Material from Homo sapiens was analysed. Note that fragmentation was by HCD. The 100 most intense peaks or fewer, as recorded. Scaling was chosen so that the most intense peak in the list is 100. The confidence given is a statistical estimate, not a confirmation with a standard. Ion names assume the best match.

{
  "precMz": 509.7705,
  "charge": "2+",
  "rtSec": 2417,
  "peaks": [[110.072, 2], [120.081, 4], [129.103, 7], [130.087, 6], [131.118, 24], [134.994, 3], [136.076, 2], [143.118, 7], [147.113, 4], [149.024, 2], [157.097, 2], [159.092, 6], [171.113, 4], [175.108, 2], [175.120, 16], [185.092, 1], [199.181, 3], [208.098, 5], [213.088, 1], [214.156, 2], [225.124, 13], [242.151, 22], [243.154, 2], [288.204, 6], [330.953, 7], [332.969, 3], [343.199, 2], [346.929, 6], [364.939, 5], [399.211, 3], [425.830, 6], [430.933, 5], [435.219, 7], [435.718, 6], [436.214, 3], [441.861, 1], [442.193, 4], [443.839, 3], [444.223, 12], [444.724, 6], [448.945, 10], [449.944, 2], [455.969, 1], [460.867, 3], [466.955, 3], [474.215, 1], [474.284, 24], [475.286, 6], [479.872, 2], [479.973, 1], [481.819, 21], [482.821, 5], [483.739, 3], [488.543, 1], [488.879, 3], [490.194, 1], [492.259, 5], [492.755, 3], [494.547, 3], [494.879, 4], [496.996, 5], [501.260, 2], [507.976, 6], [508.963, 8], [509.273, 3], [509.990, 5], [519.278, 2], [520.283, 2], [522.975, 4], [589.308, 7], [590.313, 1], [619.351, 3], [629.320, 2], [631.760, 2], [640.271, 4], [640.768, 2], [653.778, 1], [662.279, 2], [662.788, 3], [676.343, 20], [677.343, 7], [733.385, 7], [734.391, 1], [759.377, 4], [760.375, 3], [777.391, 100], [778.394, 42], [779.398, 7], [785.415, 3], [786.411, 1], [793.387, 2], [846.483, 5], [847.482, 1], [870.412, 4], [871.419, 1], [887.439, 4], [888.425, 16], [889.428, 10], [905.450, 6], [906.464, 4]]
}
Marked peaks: y1+ +R (175.120), y2+ +I (288.204), y3+ +W (474.284), y4+ +D (589.308), y5+ +S (676.343), y6+ +T (777.391), y7+ +Q (905.450), b2+ +LQ (242.151), b3+ +T (343.199), y6-H2O+ (759.377), y7-H2O+ (887.439), y7-NH3+ (888.425), y7-H2O++ (444.223), b2-NH3+ (225.124), a2+ (214.156), precursor-NH3++ (501.260), int. TSDW (490.194), immonium W (159.092), b2+ isotope (243.154), y7-H2O++ isotope (444.724), y3+ isotope (475.286), y4+ isotope (590.313), y5+ isotope (677.343), y6-H2O+ isotope (760.375), y6+ isotope (778.394), y6+ 2nd isotope (779.398), y7-NH3+ isotope (889.428)
Shortlist:
#1 LQTSDWIR: high
Modifications: none; Formula: C45H71N13O14; Error: +2.1 ppm; Share of listed intensity explained: 54%; Backbone bonds with an ion: 7 of 7; Protein's organism: Homo sapiens